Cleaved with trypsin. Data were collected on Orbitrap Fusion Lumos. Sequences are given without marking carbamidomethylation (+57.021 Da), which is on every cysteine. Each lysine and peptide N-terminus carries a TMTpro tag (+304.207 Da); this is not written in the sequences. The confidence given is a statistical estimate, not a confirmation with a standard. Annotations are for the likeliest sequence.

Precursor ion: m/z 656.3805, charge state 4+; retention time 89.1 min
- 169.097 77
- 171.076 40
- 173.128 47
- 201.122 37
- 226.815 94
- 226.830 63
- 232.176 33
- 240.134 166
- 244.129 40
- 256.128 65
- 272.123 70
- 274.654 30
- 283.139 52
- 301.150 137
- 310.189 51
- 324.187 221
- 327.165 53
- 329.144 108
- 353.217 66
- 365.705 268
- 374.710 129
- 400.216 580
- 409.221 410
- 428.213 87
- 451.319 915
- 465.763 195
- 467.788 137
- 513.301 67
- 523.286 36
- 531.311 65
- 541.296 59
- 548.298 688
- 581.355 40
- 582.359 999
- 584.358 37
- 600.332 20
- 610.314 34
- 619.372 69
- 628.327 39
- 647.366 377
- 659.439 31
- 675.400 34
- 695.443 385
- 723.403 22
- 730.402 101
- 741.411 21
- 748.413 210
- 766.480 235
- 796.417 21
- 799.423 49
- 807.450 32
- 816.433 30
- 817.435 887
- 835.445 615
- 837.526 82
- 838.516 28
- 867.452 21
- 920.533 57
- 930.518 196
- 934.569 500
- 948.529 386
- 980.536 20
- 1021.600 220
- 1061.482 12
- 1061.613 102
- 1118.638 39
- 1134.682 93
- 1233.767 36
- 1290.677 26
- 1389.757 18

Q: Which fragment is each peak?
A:
582.359  y2
451.319  y1
817.435  b5-H2O
548.298  b2
835.445  b5
934.569  y6
948.529  b6
695.443  y3
647.366  b3
766.480  y4
1021.600  y7
748.413  b4
930.518  b6-H2O
240.134  internal PAA
467.788  y6 2+
329.144  internal GN(deam)GV
1061.613  b7
730.402  b4-H2O
1134.682  y8
169.097  internal PA
272.123  internal N(deam)GV
619.372  a3
353.217  internal PAAL
256.128  internal SPA
920.533  a6
327.165  internal SPAA
173.128  internal VT-CO
1118.638  b8
201.122  internal VT
807.450  a5
1290.677  b10
1389.757  b11

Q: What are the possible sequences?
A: ENVTSIIGN(deam)GVVLSPAALMK
Certainty: 0.95

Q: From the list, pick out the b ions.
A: b2, b3, b4, b5, b6, b7, b8, b10 and b11.